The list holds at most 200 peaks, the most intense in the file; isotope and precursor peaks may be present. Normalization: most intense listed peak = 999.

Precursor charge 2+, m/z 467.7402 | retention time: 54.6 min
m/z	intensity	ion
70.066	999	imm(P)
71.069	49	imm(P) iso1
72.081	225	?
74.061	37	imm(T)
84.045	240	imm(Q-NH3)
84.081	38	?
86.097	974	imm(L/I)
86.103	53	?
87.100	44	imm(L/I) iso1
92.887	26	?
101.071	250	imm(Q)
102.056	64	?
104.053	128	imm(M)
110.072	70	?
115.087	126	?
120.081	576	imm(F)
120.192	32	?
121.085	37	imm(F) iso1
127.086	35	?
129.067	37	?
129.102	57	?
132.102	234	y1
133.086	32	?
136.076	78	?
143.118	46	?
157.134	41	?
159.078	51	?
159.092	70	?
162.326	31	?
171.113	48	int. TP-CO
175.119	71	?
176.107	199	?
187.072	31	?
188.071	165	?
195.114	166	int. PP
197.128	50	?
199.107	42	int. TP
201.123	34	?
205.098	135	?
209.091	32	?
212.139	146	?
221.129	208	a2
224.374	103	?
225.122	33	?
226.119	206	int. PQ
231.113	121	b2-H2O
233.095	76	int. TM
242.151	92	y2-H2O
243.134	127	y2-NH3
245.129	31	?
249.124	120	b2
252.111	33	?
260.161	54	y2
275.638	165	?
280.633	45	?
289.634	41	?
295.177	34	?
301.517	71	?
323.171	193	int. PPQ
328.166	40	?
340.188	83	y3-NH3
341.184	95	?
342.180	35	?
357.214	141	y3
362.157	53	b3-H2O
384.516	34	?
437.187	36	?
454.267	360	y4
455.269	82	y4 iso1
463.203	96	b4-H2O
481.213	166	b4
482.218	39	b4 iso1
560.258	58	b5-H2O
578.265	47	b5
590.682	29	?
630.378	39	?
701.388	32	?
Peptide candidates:
  FTMTPPQL	99%
Calculated mass: 933.4630 Da
Intensity explained: 68%
Cleavages seen: 5 of 7
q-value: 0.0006
Measured neutral mass: 933.466 Da
Order not fixed by the main ion series: F1-T2, M3-T4

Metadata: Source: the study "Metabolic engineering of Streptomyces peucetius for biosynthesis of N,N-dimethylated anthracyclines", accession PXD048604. Taxon: Streptomyces peucetius subsp. caesius. Proteins were digested with trypsin. The peptide ions were fragmented by HCD; the mass spectrometer was Q Exactive HF.